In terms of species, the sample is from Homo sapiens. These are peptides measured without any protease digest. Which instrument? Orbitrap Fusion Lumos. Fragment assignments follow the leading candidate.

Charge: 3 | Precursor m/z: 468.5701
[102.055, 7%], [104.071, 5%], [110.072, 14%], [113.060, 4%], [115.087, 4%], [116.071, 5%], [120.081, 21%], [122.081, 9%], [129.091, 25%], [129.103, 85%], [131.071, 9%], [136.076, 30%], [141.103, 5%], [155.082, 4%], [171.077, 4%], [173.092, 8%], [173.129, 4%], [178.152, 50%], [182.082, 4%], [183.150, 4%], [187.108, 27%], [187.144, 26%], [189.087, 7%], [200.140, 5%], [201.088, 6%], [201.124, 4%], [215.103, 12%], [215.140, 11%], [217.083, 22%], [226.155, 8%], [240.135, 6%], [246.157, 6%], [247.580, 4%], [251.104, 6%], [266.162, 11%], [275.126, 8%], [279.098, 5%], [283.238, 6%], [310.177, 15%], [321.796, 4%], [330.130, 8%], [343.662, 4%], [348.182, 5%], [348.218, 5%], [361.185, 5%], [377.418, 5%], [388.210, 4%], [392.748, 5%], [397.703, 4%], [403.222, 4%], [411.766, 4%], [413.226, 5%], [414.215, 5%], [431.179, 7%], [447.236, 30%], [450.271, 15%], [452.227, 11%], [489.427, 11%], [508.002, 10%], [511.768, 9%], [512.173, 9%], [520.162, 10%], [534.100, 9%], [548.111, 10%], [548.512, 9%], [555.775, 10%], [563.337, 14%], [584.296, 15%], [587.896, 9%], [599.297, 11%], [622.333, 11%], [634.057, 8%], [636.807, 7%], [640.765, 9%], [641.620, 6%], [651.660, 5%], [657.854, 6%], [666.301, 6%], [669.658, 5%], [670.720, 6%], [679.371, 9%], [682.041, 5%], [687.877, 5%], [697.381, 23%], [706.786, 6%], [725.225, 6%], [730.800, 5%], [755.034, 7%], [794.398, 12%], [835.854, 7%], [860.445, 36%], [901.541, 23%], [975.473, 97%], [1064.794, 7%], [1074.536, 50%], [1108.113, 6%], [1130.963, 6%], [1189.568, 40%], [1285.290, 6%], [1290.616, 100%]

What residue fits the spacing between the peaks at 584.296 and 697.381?
The gap equals 113.085 and corresponds to leucine or isoleucine (L/I), which has a residue mass of 113.084.

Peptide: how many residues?
Its length is 11 residues.

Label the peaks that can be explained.
182.082 y1 +Y; 310.177 y2 +K; 447.236 y3 +H; 584.296 y4 +H; 697.381 y5 +L; 860.445 y6 +Y; 975.473 y7 +D; 1074.536 y8 +V; 1189.568 y9 +D; 1290.616 y10 +T; 215.140 b2 +IT; 636.807 y10-H2O(2+); 187.144 a2; 330.130 DVD internal; 388.210 LHH internal; 403.222 HHK internal; 414.215 YLH internal; 431.179 TDVD internal; 110.072 Imm-H; 136.076 Imm-Y

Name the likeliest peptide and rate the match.
* ITDVDYLHHKY - 99%